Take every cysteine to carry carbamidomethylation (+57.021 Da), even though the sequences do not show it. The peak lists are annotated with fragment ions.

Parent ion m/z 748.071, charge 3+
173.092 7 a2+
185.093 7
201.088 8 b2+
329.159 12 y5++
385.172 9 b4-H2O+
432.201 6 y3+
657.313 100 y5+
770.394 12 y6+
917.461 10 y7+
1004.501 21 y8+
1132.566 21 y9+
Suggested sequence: AETTPVALTILQSFIPQCPR
Match confidence: strong
Formula: C100H164N26O30S | Calculated monoisotopic mass: 2241.1827 Da | Intensity explained: 97% | Source protein: Pre-rRNA-processing protein RIX1 N-terminal domain-containing protein (NEZAVI_LOCUS12272, A0A9P0HKP8) | Observed mass: 2241.191 Da

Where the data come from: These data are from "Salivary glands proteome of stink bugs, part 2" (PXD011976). Source species: Nezara viridula. Protease for the digest: trypsin. Source instrument: Q Exactive Plus.